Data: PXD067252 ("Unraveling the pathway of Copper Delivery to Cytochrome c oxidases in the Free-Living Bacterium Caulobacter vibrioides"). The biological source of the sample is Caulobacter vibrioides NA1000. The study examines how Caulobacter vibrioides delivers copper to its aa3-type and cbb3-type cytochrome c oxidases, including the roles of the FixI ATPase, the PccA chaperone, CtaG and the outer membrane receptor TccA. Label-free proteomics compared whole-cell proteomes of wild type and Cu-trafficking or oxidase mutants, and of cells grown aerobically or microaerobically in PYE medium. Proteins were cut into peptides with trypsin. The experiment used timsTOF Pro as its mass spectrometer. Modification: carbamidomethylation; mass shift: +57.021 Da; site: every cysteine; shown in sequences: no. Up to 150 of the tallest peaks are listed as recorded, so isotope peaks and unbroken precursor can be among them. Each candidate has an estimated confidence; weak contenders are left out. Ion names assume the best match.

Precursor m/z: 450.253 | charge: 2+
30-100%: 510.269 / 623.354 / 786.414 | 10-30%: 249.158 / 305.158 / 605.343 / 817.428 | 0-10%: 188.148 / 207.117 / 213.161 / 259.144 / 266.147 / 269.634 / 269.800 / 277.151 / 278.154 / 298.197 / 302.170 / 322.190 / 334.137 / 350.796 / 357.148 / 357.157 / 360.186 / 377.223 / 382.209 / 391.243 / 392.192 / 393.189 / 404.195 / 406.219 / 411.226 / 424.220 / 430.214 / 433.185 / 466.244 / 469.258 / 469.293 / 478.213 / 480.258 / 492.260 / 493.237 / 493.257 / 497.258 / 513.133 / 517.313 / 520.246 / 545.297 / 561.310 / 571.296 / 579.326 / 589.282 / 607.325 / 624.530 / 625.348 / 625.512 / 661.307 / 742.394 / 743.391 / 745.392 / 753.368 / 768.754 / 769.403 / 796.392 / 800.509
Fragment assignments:
ion	m/z
a2+	249.158
b2-H2O+	259.144
b2+	277.151
int. LTS	302.170
y2-NH3+	305.158
y2+	322.190
y3-NH3+	392.192
y4-H2O+	492.260
y4-NH3+	493.237
y4+	510.269
y5-H2O+	605.343
y5+	623.354
y6-NH3+	769.403
y6+	786.414
Candidates, best first:
1) LYLTSFR [secure, 99%]
Mods: none | Elemental formula: C43H66N10O11 | Backbone bonds with an ion: 4 of 6 | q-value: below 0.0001 | From protein: NADPH-dependent 7-cyano-7-deazaguanine reductase (queF, B8H0X4) | Organism: Caulobacter vibrioides | Precursor neutral mass: 898.491 Da